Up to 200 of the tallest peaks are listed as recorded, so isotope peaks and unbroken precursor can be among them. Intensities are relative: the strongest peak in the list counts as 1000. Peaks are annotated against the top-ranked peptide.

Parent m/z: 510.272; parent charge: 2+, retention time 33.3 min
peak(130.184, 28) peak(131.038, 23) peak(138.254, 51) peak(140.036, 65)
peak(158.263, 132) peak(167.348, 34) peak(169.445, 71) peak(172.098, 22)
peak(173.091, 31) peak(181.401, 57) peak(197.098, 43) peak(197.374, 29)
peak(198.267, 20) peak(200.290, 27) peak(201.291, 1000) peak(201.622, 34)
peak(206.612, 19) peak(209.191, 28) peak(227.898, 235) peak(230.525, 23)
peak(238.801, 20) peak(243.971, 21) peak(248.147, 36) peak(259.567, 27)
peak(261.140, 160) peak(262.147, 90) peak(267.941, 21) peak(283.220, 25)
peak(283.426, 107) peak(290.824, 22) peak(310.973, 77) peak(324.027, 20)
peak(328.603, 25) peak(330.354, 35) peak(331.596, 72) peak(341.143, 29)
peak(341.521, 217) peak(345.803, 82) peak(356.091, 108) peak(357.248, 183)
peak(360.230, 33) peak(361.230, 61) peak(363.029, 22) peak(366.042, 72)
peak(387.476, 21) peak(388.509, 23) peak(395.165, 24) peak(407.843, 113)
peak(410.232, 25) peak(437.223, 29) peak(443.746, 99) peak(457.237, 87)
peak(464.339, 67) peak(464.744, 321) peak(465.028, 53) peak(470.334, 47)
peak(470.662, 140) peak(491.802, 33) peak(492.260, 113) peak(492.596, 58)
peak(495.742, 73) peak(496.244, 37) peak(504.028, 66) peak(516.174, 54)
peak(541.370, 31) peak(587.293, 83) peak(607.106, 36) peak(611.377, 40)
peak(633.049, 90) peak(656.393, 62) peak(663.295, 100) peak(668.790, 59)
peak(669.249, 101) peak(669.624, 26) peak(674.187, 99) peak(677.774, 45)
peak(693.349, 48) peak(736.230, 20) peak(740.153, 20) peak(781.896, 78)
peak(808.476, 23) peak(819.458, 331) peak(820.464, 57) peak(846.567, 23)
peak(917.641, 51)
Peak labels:
819.458  y7
357.248  y3
663.295  b6
656.393  y6
820.464  y7 isotope
470.334  y4
541.370  y5
173.091  a2
410.232  y7^2
Suggested sequence: AEYN[Deamidated]AIPLK
Probability: 70%

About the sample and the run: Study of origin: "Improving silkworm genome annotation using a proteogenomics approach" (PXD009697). The origin of the sample is Bombyx mori. Proteogenomic reannotation of the silkworm genome using about 9.8 million mass spectra pooled from earlier proteomics analyses of many silkworm tissues (silk glands, gonads, head, brain, endocrine glands, hemolymph, fat body, embryo) of domestic silkworm and posterior silk gland of wild silkworm. Spectra were searched to find new genes, splice variants and corrected gene models. The enzyme used for digestion was trypsin. Data were collected on LTQ Orbitrap.